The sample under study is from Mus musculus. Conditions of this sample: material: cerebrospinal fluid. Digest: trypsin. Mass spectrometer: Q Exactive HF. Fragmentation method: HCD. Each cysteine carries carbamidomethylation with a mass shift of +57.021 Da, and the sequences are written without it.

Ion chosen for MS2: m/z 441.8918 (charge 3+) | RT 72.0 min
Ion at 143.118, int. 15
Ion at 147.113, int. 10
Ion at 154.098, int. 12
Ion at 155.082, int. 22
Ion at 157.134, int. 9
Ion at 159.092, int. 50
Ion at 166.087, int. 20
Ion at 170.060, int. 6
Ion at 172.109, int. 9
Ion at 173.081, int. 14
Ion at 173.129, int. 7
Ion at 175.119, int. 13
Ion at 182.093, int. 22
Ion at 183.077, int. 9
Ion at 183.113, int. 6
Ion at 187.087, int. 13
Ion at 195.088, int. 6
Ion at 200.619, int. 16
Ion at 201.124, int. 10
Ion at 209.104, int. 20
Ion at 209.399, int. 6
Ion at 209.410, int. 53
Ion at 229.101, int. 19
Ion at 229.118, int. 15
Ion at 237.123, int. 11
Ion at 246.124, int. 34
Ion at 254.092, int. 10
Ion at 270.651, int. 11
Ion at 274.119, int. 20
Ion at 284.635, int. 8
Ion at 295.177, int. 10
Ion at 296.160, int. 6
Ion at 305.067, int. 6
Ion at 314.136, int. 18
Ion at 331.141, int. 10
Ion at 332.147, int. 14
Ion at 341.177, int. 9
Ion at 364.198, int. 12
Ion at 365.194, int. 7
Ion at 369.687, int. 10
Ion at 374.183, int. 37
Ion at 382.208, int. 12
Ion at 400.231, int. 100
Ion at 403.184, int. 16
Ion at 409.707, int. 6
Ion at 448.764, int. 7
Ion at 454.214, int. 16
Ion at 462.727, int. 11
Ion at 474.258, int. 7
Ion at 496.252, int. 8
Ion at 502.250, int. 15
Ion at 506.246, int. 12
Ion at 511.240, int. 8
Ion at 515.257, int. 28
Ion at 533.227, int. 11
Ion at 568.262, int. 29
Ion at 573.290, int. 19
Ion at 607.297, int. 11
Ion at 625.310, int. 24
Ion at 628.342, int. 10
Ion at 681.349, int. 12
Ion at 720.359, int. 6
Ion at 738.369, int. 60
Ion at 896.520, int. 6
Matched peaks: 159.092 is Imm-W | 166.087 is y1 | 172.109 is a2 | 182.093 is b2-H2O | 183.077 is b2-NH3 | 237.123 is y2 | 284.635 is y5²⁺ | 295.177 is b3-H2O | 296.160 is b3-NH3 | 331.141 is int. SWG | 332.147 is int. GHH | 341.177 is y6²⁺ | 365.194 is int. GLGH | 369.687 is y7²⁺ | 374.183 is y3 | 382.208 is b4-H2O | 403.184 is int. GHHA | 462.727 is y8²⁺ | 506.246 is y9²⁺ | 511.240 is y4 | 568.262 is y5 | 625.310 is b6-H2O | 681.349 is y6 | 738.369 is y7
Interpretation: QALSWGLGHHAF
Certainty: 99%
Other candidates: none
PTMs: none | Chemical formula: C62H86N18O15 | Theoretical neutral mass: 1322.6520 Da | Intensity explained: 40% | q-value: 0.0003 | Protein match: Coagulation factor XII (F12, Q80YC5) | Location: 254-265 | Observed mass: 1322.654 Da